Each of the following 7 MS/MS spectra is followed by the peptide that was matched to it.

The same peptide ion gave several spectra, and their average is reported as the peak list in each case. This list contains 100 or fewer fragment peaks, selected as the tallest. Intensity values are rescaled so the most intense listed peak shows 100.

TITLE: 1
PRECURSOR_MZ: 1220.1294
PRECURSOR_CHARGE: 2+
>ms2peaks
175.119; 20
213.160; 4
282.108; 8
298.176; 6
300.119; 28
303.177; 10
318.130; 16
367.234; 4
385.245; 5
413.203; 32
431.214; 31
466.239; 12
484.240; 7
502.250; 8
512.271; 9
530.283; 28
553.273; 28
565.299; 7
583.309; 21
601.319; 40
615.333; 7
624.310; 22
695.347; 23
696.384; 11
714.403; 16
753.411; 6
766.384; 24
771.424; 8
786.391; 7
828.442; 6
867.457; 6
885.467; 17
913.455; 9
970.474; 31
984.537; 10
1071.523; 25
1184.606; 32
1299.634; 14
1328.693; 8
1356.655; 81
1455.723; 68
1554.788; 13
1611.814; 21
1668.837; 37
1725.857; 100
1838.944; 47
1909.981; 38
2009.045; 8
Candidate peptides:
* DTTLVALGGGVVGDLTGFAAASYQR (99%)
Modified residues: none
Annotated peaks: {"y1": 175.119, "y2": 303.177, "y3": 466.239, "y4": 553.273, "y5": 624.310, "y6": 695.347, "y7": 766.384, "y8": 913.455, "y9": 970.474, "y10": 1071.523, "y11": 1184.606, "y12": 1299.634, "y13": 1356.655, "y14": 1455.723, "y15": 1554.788, "y16": 1611.814, "y17": 1668.837, "y18": 1725.857, "y19": 1838.944, "y20": 1909.981, "y21": 2009.045, "b3": 318.130, "b4": 431.214, "b5": 530.283, "b6": 601.319, "b7": 714.403, "b8": 771.424, "b9": 828.442, "b10": 885.467, "b11": 984.537, "b3-H2O": 300.119, "b4-H2O": 413.203, "b5-H2O": 512.271, "b6-H2O": 583.309, "b8-H2O": 753.411, "b10-H2O": 867.457, "internal LV": 213.160, "internal TLVA": 385.245}

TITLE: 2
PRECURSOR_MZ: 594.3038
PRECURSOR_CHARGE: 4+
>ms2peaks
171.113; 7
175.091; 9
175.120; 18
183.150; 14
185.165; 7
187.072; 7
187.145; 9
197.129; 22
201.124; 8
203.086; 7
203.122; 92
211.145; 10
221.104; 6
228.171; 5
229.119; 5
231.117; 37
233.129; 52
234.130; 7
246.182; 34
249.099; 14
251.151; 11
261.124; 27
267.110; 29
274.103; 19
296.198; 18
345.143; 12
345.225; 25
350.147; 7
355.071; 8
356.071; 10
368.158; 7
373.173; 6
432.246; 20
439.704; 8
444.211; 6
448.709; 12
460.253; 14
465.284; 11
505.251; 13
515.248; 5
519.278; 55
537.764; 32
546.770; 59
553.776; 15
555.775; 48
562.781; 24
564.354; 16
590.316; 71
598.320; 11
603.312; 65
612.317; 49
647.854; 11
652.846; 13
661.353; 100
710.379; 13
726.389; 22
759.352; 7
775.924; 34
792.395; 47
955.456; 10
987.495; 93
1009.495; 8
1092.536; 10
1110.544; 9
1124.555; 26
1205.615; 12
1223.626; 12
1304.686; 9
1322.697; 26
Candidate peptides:
* EHTLFMHLTLVPYMAASGEVK (99%)
Modified residues: none
Annotated peaks: {"y2": 246.182, "y4": 432.246, "y5": 519.278, "y6": 590.316, "y7": 661.353, "y8": 792.395, "y9": 955.456, "b2": 267.110, "b3": 368.158, "b6": 759.352, "b7++": 448.709, "b8": 1009.495, "b8++": 505.251, "b9": 1110.544, "b9++": 555.775, "b10": 1223.626, "b10++": 612.317, "b11": 1322.697, "b12++": 710.379, "y2-H2O": 228.171, "b2-H2O": 249.099, "b3-H2O": 350.147, "b7-H2O++": 439.704, "b9-H2O": 1092.536, "b9-H2O++": 546.770, "b10-H2O": 1205.615, "b10-H2O++": 603.312, "b11-H2O": 1304.686, "b11-H2O++": 652.846, "internal MA-CO": 175.091, "internal GE": 187.072, "internal VP": 197.129, "internal EV-CO": 201.124, "internal MA": 203.086, "internal EV": 229.119, "internal PY-CO": 233.129, "internal HL": 251.151, "internal PY": 261.124, "internal SGE": 274.103, "internal ASGE": 345.143, "internal SGEV": 373.173, "internal HLTL": 465.284, "internal PY-CO 13C": 234.130}

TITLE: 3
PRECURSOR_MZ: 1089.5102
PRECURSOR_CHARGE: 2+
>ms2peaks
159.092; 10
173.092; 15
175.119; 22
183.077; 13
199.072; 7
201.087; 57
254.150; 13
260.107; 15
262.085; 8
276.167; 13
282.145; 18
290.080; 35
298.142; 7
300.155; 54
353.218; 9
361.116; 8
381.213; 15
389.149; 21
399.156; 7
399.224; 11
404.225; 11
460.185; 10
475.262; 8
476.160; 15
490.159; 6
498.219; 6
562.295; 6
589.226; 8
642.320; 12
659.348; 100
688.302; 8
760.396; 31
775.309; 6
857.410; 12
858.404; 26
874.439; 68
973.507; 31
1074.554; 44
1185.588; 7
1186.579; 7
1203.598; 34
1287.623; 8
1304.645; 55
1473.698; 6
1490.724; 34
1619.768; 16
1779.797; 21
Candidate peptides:
* EAVVC[Carbamidomethyl]EWTETVNTPSAQTR (99%)
Modified residues: carbamidomethylation on C5
Annotated peaks: {"y1": 175.119, "y2": 276.167, "y3": 404.225, "y4": 475.262, "y5": 562.295, "y6": 659.348, "y7": 760.396, "y8": 874.439, "y9": 973.507, "y10": 1074.554, "y11": 1203.598, "y12": 1304.645, "y13": 1490.724, "y14": 1619.768, "y15": 1779.797, "b2": 201.087, "b3": 300.155, "b4": 399.224, "b6": 688.302, "y6-NH3": 642.320, "y8-NH3": 857.410, "y11-H2O": 1185.588, "y11-NH3": 1186.579, "y12-NH3": 1287.623, "y13-NH3": 1473.698, "b2-H2O": 183.077, "b3-H2O": 282.145, "b4-H2O": 381.213, "a2": 173.092, "internal VC[Carbamidomethyl]": 260.107, "internal C[Carbamidomethyl]E-CO": 262.085, "internal C[Carbamidomethyl]E": 290.080, "internal VC[Carbamidomethyl]E": 389.149, "internal C[Carbamidomethyl]EW": 476.160, "imm(W)": 159.092}

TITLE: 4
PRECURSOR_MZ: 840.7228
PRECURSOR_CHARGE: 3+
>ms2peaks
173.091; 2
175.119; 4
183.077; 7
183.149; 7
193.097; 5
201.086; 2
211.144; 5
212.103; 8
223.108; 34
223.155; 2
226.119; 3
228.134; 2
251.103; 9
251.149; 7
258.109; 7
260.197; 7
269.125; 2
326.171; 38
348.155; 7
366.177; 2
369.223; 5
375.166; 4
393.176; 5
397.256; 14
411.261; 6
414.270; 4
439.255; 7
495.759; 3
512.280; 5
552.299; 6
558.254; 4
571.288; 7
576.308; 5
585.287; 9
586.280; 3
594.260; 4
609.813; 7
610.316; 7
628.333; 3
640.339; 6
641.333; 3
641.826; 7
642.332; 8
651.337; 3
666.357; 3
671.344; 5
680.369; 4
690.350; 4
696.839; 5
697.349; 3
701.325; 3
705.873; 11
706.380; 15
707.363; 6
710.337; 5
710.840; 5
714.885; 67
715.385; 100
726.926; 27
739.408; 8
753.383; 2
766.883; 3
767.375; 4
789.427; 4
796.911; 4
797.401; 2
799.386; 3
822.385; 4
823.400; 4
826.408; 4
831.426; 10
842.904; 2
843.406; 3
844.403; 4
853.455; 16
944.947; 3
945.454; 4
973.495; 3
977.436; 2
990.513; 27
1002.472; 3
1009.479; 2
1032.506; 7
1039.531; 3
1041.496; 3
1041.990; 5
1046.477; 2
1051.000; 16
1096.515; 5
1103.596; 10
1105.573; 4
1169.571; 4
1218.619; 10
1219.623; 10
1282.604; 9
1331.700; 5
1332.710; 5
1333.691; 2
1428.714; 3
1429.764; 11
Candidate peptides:
* EAGYPNGFSTTLWSSHNHSTAQK (90%)
Modified residues: none
Annotated peaks: {"y6": 671.344, "y9": 1009.479, "y10": 1096.515, "y11": 1282.604, "y14++": 799.386, "y15++": 842.904, "y17++": 944.947, "b2": 201.086, "b3": 258.109, "y7-H2O": 767.375, "y19-H2O++": 1041.496, "y19-NH3++": 1041.990, "b2-H2O": 183.077, "a2": 173.091, "y15++ 13C": 843.406, "y17++ 13C": 945.454}

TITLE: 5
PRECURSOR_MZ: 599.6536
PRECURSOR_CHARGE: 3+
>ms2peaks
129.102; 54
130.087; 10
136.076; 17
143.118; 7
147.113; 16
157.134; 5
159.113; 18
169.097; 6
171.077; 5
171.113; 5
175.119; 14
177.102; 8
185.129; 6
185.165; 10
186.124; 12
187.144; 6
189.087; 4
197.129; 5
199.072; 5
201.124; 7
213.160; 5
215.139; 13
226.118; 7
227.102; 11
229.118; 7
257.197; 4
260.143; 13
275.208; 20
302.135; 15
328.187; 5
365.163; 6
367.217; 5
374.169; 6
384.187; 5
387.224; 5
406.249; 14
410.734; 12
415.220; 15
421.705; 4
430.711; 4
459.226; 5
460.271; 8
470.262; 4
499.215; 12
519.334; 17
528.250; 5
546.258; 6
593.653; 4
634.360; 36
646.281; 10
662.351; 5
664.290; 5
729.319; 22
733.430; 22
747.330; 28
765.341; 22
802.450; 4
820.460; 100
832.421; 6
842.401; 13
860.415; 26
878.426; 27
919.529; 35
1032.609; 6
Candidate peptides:
* ESGKDFTLVSVDLMKK (99%)
Modified residues: none
Annotated peaks: {"y1": 147.113, "y2": 275.208, "y3": 406.249, "y4": 519.334, "y5": 634.360, "y6": 733.430, "y6++": 367.217, "y7": 820.460, "y7++": 410.734, "y8": 919.529, "y8++": 460.271, "y9": 1032.609, "b6": 664.290, "b7": 765.341, "b8": 878.426, "y1-H2O": 129.102, "y1-NH3": 130.087, "y2-H2O": 257.197, "y7-H2O": 802.450, "b2-H2O": 199.072, "b4-H2O": 384.187, "b5-H2O": 499.215, "b6-H2O": 646.281, "b7-H2O": 747.330, "b7-H2O++": 374.169, "b8-H2O": 860.415, "b8-H2O++": 430.711, "a2": 189.087, "precursor-H2O+++": 593.653, "internal LV-CO": 185.165, "internal GK": 186.124, "internal TL-CO": 187.144, "internal TL-H2O": 197.129, "internal DL-CO": 201.124, "internal LV": 213.160, "internal TL": 215.139, "internal DL": 229.118, "internal MK": 260.143, "internal SVD": 302.135, "internal VDL": 328.187, "internal SVDL": 415.220, "internal VDLM": 459.226}

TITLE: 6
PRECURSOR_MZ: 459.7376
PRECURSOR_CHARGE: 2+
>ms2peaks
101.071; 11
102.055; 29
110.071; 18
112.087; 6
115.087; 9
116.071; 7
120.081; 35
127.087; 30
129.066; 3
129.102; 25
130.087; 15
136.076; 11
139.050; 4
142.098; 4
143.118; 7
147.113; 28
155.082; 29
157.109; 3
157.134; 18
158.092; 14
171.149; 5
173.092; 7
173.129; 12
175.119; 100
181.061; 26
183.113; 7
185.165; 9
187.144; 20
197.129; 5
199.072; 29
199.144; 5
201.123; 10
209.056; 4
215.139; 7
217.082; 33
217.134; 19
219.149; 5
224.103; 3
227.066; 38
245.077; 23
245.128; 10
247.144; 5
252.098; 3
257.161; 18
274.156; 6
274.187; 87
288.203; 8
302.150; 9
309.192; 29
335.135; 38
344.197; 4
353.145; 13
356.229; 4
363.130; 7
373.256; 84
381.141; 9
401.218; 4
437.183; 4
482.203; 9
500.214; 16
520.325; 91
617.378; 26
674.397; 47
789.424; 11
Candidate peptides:
* EDGPFVVR (99%)
Modified residues: none
Annotated peaks: {"y1": 175.119, "y2": 274.187, "y3": 373.256, "y4": 520.325, "y5": 617.378, "y5++": 309.192, "y6": 674.397, "y7": 789.424, "b2": 245.077, "y1-H2O": 157.109, "y1-NH3": 158.092, "y2-NH3": 257.161, "y3-NH3": 356.229, "b2-H2O": 227.066, "b4-H2O": 381.141, "a1": 102.055, "a2": 217.082, "internal GP-CO": 127.087, "internal GP": 155.082, "internal VV-CO": 171.149, "internal VV": 199.144, "internal PF-CO": 217.134, "internal FV-CO": 219.149, "internal PF": 245.128, "internal FV": 247.144, "internal GPF": 302.150, "internal PFV": 344.197, "internal GPFV": 401.218, "imm(R-NH3)": 112.087, "imm(F)": 120.081}

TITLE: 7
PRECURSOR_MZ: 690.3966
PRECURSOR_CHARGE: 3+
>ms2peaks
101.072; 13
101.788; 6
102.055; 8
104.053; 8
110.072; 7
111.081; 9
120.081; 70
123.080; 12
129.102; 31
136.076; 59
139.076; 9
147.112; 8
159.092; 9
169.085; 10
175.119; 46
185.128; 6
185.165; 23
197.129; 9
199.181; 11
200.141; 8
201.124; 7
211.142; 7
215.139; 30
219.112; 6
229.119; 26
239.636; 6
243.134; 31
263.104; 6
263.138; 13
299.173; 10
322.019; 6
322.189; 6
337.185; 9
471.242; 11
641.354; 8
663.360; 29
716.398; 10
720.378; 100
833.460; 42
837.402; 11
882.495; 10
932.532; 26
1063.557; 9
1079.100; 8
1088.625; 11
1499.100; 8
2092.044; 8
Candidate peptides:
* ELVELGIQVGVVIGGGNLFR (99%)
Modified residues: none
Annotated peaks: {"y1": 175.119, "y2": 322.189, "y6": 663.360, "y7": 720.378, "y8": 833.460, "y9": 932.532, "y11": 1088.625, "b2": 243.134, "b4": 471.242, "b6": 641.354, "b8": 882.495, "a1": 102.055, "a2": 215.139, "internal VE-CO": 201.124, "internal VE": 229.119, "internal GIQ": 299.173, "imm(Q)": 101.072, "imm(F)": 120.081}

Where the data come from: organism=Escherichia coli. Dissociation method: HCD.